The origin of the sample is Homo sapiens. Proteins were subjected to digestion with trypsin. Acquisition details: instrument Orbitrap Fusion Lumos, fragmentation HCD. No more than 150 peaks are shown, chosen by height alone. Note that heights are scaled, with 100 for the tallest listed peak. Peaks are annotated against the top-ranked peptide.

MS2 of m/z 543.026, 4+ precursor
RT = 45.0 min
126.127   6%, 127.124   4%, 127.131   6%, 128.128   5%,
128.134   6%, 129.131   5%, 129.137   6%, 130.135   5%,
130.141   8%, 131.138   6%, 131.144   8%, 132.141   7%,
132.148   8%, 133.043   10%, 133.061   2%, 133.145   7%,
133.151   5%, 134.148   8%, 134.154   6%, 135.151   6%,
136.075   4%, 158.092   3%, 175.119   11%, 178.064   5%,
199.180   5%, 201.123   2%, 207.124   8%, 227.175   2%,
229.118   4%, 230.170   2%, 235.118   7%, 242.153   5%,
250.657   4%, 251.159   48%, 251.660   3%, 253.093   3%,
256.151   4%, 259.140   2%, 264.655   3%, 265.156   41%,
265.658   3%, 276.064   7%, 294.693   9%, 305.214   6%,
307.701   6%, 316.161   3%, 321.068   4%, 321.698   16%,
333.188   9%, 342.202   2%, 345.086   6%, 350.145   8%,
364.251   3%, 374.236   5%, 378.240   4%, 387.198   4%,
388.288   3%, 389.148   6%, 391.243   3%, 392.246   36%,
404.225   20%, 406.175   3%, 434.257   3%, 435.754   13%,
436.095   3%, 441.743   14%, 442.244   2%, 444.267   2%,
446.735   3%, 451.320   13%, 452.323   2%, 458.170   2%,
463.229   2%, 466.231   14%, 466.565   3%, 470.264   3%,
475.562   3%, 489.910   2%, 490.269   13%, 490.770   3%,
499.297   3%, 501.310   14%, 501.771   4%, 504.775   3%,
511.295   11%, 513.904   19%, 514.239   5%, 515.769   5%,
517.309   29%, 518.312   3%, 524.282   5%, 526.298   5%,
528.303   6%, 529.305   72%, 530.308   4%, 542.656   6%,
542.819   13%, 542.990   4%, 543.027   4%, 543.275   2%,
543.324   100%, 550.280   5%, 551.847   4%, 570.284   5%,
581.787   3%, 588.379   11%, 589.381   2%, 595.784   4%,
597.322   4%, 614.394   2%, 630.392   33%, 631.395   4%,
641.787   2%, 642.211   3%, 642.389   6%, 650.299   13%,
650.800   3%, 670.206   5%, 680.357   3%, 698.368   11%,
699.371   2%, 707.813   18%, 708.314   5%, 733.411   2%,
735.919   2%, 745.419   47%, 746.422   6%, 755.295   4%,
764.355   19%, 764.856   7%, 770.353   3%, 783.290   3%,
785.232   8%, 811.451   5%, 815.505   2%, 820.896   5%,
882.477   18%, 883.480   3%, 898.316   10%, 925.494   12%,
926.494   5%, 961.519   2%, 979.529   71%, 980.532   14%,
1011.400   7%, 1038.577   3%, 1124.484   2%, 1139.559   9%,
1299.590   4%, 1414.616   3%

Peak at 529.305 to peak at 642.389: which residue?
The gap equals 113.084 and corresponds to leucine or isoleucine (L/I), which has a residue mass of 113.084.

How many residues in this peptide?
16 residues long.

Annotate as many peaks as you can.
126.127 → reporter
127.124 → reporter
127.131 → reporter
128.128 → reporter
128.134 → reporter
129.131 → reporter
129.137 → reporter
130.135 → reporter
130.141 → reporter
131.138 → reporter
131.144 → reporter
132.141 → reporter
132.148 → reporter
133.043 → Imm-C(cam)
133.145 → reporter
133.151 → reporter
134.148 → reporter
134.154 → reporter
135.151 → reporter
158.092 → y1-NH3
175.119 → y1
199.180 → int LL-CO
201.123 → int LD-CO
207.124 → int PH-CO
227.175 → int LL
229.118 → int LD
235.118 → int PH
253.093 → int HD
256.151 → b2-H2O²⁺
259.140 → y2-NH3
265.156 → b2²⁺
265.658 → b2²⁺ isotope
276.064 → int DC(cam)
305.214 → whole tag
316.161 → y3-NH3
321.068 → int C(cam)C(cam)
321.698 → b3²⁺
333.188 → y3
342.202 → int LLD
350.145 → int PHD
364.251 → a1
378.240 → b4²⁺
387.198 → y4-NH3
389.148 → int LDC(cam)
392.246 → b1
404.225 → y4
435.754 → b5²⁺
436.095 → int DC(cam)C(cam)
441.743 → y8²⁺
442.244 → y8²⁺ isotope
463.229 → int PHDI
475.562 → b9³⁺
490.269 → y9²⁺
490.770 → y9²⁺ isotope
499.297 → y5-H2O
501.310 → a2
511.295 → b2-H2O
513.904 → b10³⁺
514.239 → b10³⁺ isotope
515.769 → b6²⁺
517.309 → y5
518.312 → y5 isotope
529.305 → b2
530.308 → b2 isotope
543.027 → precursor⁴⁺
543.275 → precursor⁴⁺ isotope
570.284 → y10²⁺
595.784 → b7²⁺
614.394 → a3
630.392 → y6
631.395 → y6 isotope
641.787 → y11-NH3²⁺
642.389 → b3
650.299 → y11²⁺
650.800 → y11²⁺ isotope
707.813 → y12²⁺
708.314 → y12²⁺ isotope
745.419 → y7
746.422 → y7 isotope
764.355 → y13²⁺
764.856 → y13²⁺ isotope
770.353 → b10²⁺
820.896 → y14²⁺
882.477 → y8
883.480 → y8 isotope
961.519 → y9-H2O
979.529 → y9
980.532 → y9 isotope
1139.559 → y10
1299.590 → y11
1414.616 → y12

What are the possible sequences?
1. (tmtpro)-SHLLDC(cam)C(cam)PHDILAGTR - 99%

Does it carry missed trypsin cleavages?
None present.

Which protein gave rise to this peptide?
Putative RNA-binding protein Luc7-like 1 (LUC7L, Q9NQ29), residues 38 to 53.

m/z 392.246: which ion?
You are looking at b1 at m/z 392.246, which corresponds to the first residue (S), charge 1+.